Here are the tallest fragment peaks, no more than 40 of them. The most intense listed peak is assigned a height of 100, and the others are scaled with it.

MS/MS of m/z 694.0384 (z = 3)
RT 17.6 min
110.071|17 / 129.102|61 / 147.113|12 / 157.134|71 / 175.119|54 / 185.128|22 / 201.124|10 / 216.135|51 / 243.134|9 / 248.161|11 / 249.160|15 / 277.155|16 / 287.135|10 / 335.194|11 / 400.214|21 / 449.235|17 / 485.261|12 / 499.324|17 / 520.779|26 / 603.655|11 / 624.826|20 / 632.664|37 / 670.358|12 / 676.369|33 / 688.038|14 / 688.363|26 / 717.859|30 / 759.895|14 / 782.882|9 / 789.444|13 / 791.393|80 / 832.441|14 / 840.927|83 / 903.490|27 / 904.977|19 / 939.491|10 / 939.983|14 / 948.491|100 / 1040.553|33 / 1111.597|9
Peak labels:
- 110.071: Imm-H
- 129.102: y1-H2O
- 147.113: y1
- 157.134: a2
- 185.128: b2
- 201.124: internal IS
- 216.135: internal SK
- 248.161: y2
- 335.194: y3
- 449.235: y4
- 485.261: b9(2+)
- 499.324: b5
- 520.779: b10(2+)
- 603.655: y16(3+)
- 624.826: y11(2+)
- 632.664: y17(3+)
- 670.358: y18(3+)
- 676.369: y6
- 688.038: parent-H2O(3+)
- 688.363: parent-NH3(3+)
- 717.859: y13(2+)
- 759.895: b14(2+)
- 782.882: y14-NH3(2+)
- 789.444: y7
- 791.393: y14(2+)
- 840.927: y15(2+)
- 903.490: y8
- 904.977: y16(2+)
- 939.491: y17-H2O(2+)
- 939.983: y17-NH3(2+)
- 948.491: y17(2+)
- 1040.553: b10
- 1111.597: y10
Possible identities:
#1 AISKVFGEHAHNININSTK (confidence 0.99)
Explained intensity: 87% | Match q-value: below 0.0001 | Order not fixed by the main ion series: G7-E8

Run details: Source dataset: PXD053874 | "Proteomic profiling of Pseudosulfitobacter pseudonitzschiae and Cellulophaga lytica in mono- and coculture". The study covers Cellulophaga lytica and Pseudosulfitobacter pseudonitzschiae. Sample details: material: cells from agar colonies; medium: RMAR agar (1.2% agar). Enzyme: trypsin. Precursors were fragmented using HCD; instrument: Orbitrap Exploris 480.